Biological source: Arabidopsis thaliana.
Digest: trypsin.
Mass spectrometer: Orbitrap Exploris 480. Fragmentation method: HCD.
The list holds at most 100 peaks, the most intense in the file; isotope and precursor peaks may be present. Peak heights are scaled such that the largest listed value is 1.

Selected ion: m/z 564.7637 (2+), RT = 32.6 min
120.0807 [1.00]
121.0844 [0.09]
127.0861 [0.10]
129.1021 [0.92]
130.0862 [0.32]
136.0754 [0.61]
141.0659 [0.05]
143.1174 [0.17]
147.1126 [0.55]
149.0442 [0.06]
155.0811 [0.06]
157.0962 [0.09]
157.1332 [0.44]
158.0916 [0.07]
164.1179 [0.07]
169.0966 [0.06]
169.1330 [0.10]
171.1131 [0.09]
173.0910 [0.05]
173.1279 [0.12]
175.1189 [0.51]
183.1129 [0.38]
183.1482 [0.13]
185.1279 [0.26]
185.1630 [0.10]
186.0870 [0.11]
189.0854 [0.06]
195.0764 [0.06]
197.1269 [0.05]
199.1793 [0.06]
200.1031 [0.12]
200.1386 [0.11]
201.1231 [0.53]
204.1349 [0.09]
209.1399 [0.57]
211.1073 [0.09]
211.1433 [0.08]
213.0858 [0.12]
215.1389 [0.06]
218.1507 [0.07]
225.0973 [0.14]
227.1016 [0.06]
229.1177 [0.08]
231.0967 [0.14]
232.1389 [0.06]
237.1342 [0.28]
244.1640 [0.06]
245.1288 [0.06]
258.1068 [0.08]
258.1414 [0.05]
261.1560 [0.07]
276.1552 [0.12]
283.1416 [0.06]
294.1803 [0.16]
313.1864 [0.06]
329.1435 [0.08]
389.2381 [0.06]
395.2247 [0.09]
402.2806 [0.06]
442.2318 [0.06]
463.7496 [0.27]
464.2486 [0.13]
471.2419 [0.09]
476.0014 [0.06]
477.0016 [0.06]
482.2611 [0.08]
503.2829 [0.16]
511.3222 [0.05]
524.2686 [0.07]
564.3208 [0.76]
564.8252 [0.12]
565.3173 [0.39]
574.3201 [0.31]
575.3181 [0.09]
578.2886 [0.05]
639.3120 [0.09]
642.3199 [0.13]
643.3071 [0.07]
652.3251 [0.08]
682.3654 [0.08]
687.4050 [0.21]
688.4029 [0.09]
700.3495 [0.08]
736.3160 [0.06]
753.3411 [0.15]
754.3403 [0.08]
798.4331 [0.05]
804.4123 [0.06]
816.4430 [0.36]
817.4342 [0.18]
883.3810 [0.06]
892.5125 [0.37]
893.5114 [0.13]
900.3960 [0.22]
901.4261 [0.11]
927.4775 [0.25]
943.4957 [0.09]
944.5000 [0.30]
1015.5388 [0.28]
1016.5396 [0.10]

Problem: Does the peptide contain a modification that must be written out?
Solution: No, none to report.

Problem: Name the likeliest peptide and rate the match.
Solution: EVFNDETFK 99%

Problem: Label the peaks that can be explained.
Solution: 120.0807 (F immonium), 121.0844 (F immonium+i), 129.1021 (y1-18), 130.0862 (y1-17), 147.1126 (y1), 201.1231 (a2), 211.1073 (b2-18), 229.1177 (b2), 294.1803 (y2), 395.2247 (y3), 524.2686 (y4), 736.3160 (y6-17), 753.3411 (y6), 754.3403 (y6+i), 883.3810 (y7-17), 900.3960 (y7)
Another precursor seems to contribute: IAQEIANLEK/2 at m/z 564.82, with 185.1279 (b2), 276.1552 (y2), 313.1864 (b3), 389.2381 (y3), 442.2318 (b4), 503.2829 (y4), 574.3201 (y5), 687.4050 (y6), 816.4430 (y7), 944.5000 (y8), 1015.5388 (y9)